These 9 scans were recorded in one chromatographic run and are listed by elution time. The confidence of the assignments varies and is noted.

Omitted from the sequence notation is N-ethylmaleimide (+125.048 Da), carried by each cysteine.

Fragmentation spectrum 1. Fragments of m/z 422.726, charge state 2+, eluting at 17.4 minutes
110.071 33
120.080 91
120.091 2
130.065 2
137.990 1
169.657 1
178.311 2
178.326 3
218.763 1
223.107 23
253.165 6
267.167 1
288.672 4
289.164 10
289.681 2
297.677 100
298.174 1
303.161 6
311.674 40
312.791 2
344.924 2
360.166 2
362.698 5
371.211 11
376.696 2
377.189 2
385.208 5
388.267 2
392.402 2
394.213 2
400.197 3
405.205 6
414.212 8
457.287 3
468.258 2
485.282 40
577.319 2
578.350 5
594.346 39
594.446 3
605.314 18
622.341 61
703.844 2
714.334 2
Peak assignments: -
First choice: no peptide assigned

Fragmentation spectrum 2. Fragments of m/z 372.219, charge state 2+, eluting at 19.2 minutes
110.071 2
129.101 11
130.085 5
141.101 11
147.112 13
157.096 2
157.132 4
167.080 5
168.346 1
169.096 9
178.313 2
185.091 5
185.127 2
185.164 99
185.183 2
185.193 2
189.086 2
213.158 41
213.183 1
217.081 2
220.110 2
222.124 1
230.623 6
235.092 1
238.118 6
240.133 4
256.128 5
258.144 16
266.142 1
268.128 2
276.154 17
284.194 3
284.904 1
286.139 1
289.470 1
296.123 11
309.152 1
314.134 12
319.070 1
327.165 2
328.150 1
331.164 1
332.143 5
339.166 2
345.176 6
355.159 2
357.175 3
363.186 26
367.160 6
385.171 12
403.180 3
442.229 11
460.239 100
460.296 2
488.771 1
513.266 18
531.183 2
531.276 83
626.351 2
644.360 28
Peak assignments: y1 = 147.11, y2 = 276.15, y3 = 363.19, y4 = 460.24, y4^2+ = 230.62, y5 = 531.28, y5^2+ = 266.14, y6 = 644.36, b2 = 213.16, b3 = 284.19, y1-H2O = 129.10, y1-NH3 = 130.09, y2-H2O = 258.14, y3-H2O = 345.18, y4-H2O = 442.23, y5-H2O = 513.27, y6-H2O = 626.35, a2 = 185.16, internal AP-CO = 141.10, internal PS-CO = 157.10, internal LA-CO = 157.13, internal PS-H2O = 167.08, internal AP = 169.10, internal PS = 185.09, internal LA = 185.13, internal SE-CO = 189.09, internal SE = 217.08, internal APS-H2O = 238.12, internal APS = 256.13, internal PSE-H2O = 296.12, internal PSE = 314.13, internal APSE = 385.17
First choice: VLAPSEK (confidence 95%)

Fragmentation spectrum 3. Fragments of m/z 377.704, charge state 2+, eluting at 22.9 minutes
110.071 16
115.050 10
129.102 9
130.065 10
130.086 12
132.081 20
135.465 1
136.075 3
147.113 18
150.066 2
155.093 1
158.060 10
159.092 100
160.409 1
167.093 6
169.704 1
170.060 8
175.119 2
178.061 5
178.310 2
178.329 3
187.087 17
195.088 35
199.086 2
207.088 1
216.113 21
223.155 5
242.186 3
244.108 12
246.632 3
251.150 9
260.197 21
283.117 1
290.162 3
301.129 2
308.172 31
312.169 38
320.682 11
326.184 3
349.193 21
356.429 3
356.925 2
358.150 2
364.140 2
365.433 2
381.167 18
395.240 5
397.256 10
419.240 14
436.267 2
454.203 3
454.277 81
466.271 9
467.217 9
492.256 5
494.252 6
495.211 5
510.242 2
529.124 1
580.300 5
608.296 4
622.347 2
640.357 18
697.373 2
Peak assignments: y1 = 147.11, y2 = 260.20, y3 = 397.26, y4 = 454.28, y5 = 640.36, y5^2+ = 320.68, y6 = 697.37, y6^2+ = 349.19, b2 = 115.05, b3 = 301.13, b4 = 358.15, b5 = 495.21, b6 = 608.30, y1-H2O = 129.10, y1-NH3 = 130.09, y2-H2O = 242.19, y4-H2O = 436.27, y5-NH3^2+ = 312.17, b3-H2O = 283.12, a5 = 467.22, a6 = 580.30, internal GH-CO = 167.09, internal GH = 195.09, internal GW-CO = 216.11, internal HL-CO = 223.16, internal GW = 244.11, internal HL = 251.15, internal GHL = 308.17, internal WGH = 381.17, internal WGHL = 494.25, H immonium = 110.07, W immonium = 159.09
First choice: GGWGHLK (confidence 90%)

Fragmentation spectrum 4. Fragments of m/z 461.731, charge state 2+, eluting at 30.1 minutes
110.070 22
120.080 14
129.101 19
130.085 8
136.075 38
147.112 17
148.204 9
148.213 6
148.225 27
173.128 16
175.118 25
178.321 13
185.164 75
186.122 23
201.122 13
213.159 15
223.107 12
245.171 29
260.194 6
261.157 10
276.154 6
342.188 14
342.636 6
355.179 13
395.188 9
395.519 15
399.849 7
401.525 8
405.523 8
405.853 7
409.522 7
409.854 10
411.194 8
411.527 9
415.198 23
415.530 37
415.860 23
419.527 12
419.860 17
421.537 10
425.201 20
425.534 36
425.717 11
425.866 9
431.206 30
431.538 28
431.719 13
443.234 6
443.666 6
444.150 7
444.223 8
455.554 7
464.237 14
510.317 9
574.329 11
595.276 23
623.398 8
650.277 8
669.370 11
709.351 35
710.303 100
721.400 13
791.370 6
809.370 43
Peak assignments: -
First choice: not identified

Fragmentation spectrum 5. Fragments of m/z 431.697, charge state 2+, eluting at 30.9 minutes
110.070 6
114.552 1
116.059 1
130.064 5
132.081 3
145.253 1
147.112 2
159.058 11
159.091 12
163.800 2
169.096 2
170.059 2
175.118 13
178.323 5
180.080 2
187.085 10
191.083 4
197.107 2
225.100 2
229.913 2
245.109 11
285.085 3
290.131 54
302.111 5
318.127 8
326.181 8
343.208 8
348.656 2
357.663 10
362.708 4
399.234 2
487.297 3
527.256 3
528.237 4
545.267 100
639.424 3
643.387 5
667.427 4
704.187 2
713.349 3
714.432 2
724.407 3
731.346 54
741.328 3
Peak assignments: y1 = 175.12, y3 = 343.21, y5 = 545.27, y6 = 731.35, b2 = 318.13, y3-NH3 = 326.18, y5-H2O = 527.26, y5-NH3 = 528.24, y6-NH3^2+ = 357.66, a2 = 290.13, internal PA = 169.10, internal WD = 302.11, W immonium = 159.09
First choice: MWDSPAR (confidence 65%)

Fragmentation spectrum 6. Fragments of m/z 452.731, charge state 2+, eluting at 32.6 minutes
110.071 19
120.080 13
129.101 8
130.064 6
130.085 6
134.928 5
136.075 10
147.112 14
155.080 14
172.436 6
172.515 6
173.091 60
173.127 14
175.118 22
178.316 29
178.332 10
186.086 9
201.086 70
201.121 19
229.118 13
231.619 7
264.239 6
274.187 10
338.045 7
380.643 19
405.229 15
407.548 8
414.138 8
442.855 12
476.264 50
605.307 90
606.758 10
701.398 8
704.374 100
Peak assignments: y1 = 175.12, y2 = 274.19, y3 = 405.23, y4 = 476.26, y5 = 605.31, y6 = 704.37, b2 = 201.09, a2 = 173.09, internal EV-CO = 201.12, internal EV = 229.12
First choice: AEVEAMVR (confidence 98%)

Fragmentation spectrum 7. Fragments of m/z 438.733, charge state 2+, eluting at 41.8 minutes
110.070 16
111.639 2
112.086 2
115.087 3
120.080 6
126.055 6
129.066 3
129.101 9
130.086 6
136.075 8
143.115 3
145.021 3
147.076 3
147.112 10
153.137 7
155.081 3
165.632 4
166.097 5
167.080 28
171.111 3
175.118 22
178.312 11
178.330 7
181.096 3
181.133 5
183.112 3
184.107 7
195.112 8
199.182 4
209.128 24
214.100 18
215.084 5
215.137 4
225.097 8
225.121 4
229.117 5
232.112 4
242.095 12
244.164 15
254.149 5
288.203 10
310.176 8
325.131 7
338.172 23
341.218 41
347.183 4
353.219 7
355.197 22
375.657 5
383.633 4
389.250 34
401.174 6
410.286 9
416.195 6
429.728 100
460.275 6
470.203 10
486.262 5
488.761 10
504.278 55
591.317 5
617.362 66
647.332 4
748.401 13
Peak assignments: y1 = 175.12, y2 = 288.20, y3 = 389.25, y4 = 504.28, y5 = 617.36, y6 = 748.40, y4-H2O = 486.26, b2-H2O = 242.10, b4-H2O = 470.20, a2 = 232.11, precursor-H2O^2+ = 429.73, internal TL = 215.14, internal LD = 229.12, R-NH3 immonium = 112.09
First choice: QMLDTLR (confidence 98%)

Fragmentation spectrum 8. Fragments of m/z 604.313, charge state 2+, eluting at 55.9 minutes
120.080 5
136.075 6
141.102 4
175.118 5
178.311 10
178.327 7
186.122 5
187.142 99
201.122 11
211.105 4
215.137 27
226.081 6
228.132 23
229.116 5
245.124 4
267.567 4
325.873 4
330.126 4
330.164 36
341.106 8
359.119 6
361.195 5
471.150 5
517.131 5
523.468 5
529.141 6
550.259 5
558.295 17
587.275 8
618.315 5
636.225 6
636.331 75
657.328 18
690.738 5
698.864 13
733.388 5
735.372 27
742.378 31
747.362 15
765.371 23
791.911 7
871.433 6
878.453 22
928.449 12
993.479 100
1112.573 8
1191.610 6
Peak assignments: y6 = 636.33, y7 = 765.37, y8 = 878.45, y9 = 993.48, b2 = 215.14, b3 = 330.16, y6-H2O = 618.32, y7-H2O = 747.36, a2 = 187.14, internal LD-CO = 201.12, internal LD = 229.12, F immonium = 120.08
First choice: TLDIEPGFSTK (confidence 90%)

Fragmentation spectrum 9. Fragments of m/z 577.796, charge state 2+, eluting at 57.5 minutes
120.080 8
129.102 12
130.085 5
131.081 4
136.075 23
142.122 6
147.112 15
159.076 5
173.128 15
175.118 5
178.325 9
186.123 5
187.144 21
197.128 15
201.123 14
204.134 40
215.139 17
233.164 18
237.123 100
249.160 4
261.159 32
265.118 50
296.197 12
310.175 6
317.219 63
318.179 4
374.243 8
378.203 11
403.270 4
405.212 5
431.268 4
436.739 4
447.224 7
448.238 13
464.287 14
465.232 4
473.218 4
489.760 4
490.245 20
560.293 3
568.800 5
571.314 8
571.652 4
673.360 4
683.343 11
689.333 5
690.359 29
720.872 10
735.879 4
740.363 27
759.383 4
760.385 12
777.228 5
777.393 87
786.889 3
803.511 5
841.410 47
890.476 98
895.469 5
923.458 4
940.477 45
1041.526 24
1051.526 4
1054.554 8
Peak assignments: y1 = 175.12, y4 = 490.25, y6 = 690.36, y7 = 777.39, y8 = 890.48, b2 = 265.12, b3 = 378.20, b4 = 465.23, y4-NH3 = 473.22, y7-H2O = 759.38, y8-H2O^2+ = 436.74, b4-H2O = 447.22, a2 = 237.12, internal LS-CO = 173.13, internal LS = 201.12, Y immonium = 136.08
First choice: TYLSLSPMSR (confidence 80%)

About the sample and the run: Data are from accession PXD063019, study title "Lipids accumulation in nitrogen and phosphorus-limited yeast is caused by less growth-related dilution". Organisms in this study: Yarrowia lipolytica and Rhodotorula toruloides. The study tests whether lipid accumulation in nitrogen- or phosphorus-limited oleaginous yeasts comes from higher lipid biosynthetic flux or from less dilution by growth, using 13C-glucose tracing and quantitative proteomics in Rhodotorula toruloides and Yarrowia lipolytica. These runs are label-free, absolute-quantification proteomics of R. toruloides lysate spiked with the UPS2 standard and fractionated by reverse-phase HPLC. Experimental condition: strain: IFO0880; material: cells; method: label-free data-dependent acquisition, Orbitrap Fusion Lumos. Protein digestion was performed with trypsin. Fragmentation mode: HCD.